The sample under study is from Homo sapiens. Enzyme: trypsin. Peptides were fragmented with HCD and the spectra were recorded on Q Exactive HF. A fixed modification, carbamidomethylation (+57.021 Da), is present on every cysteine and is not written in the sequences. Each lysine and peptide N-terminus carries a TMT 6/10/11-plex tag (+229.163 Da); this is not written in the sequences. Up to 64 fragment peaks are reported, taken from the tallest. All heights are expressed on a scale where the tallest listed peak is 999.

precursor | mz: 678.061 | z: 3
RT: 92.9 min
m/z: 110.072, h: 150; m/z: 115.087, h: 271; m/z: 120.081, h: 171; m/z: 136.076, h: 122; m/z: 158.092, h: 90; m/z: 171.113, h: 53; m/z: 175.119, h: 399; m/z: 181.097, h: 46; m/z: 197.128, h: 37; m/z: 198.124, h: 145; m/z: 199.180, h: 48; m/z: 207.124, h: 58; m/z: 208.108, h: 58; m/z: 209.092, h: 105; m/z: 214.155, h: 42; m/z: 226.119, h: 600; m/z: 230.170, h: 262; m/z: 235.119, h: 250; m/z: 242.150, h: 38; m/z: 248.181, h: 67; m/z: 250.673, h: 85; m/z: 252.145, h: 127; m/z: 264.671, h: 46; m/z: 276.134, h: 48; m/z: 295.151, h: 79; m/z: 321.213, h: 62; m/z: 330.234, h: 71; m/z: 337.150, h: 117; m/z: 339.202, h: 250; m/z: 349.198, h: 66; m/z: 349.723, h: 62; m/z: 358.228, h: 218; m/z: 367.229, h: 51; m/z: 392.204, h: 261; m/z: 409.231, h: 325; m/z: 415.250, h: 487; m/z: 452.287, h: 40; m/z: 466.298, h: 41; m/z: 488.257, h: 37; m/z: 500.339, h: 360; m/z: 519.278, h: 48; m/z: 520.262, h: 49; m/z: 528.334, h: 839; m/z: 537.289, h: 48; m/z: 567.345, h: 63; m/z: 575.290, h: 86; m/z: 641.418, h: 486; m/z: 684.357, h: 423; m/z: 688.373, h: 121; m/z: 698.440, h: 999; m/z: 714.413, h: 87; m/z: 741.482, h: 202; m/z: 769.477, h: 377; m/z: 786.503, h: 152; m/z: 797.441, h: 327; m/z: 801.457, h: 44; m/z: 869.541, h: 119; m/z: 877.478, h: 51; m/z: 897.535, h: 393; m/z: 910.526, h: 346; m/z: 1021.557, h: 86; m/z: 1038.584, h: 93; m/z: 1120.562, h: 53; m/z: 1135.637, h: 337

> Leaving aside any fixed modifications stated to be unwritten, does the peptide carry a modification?
No, none.

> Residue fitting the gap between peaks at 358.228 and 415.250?
Between the peaks lies a gap of 57.022, matching glycine (G), for which the residue mass is 57.021.

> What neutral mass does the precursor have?
It is 2031.161 Da, since (m/z − 1.00728) × 3 gives that value.

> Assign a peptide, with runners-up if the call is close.
QGILGAQPQLIFQPHR (99%)

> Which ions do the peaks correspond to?
110.072 [imm(H)], 120.081 [imm(F)], 158.092 [y1-NH3], 171.113 [internal GI], 175.119 [y1], 198.124 [internal QP-CO], 207.124 [internal PH-CO], 214.155 [internal QL-CO], 226.119 [internal QP], 230.170 [intact tag], 235.119 [internal PH], 242.150 [internal QL], 276.134 [internal FQ], 295.151 [y2-NH3], 330.234 [a1], 339.202 [internal PQL], 358.228 [b1], 392.204 [y3-NH3], 409.231 [y3], 415.250 [b2], 452.287 [internal PQLI], 500.339 [a3], 519.278 [y4-H2O], 520.262 [y4-NH3], 528.334 [b3], 537.289 [y4], 641.418 [b4], 684.357 [y5], 698.440 [b5], 741.482 [a6], 769.477 [b6], 797.441 [y6], 869.541 [a7], 897.535 [b7], 910.526 [y7], 1021.557 [y8-NH3], 1038.584 [y8], 1135.637 [y9]

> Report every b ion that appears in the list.
b1, b2, b3, b4, b5, b6 and b7.

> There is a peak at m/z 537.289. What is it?
The ion at m/z 537.289 is y4, corresponding to the last 4 residues (QPHR), charge 1+.